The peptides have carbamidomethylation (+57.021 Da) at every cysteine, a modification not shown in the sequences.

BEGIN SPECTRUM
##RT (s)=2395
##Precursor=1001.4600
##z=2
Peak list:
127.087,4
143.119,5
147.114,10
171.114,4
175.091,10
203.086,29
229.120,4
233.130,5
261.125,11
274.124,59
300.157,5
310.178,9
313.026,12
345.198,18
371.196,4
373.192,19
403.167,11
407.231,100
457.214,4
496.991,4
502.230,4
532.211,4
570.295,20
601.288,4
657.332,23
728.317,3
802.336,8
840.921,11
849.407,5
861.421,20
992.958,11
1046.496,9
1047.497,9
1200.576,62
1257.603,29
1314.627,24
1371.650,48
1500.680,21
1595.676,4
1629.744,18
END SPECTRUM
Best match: AMAVEEGGGPGGQGFSYPYK
ID confidence: firm, 99%
PTMs: none | Mass error: +5.8 ppm | Matched intensity: 90% | Backbone bonds with an ion: 15 of 19 | Neutral mass: 2000.905 Da | Order not shown by the fragments: A1-M2, P10-G11, G12-Q13, G14-F15
Fragment matches:
| m/z | ion |
|---|---|
| 143.119 | int(AV-28) |
| 147.114 | y1 |
| 171.114 | int(AV) |
| 175.091 | a2 |
| 203.086 | b2 |
| 229.120 | int(VE) |
| 233.130 | int(YP-28) |
| 261.125 | int(YP) |
| 274.124 | b3 |
| 300.157 | int(AVE) |
| 310.178 | y2 |
| 345.198 | a4 |
| 373.192 | b4 |
| 407.231 | y3 |
| 502.230 | b5 |
| 570.295 | y4 |
| 657.332 | y5 |
| 802.336 | b9 |
| 861.421 | y7 |
| 992.958 | prec-17^2 |
| 1046.496 | y9 |
| 1047.497 | y9+i |
| 1200.576 | y11 |
| 1257.603 | y12 |
| 1314.627 | y13 |
| 1371.650 | y14 |
| 1500.680 | y15 |
| 1595.676 | b17 |
| 1629.744 | y16 |

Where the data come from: The material is from Homo sapiens. Fragmentation | HCD.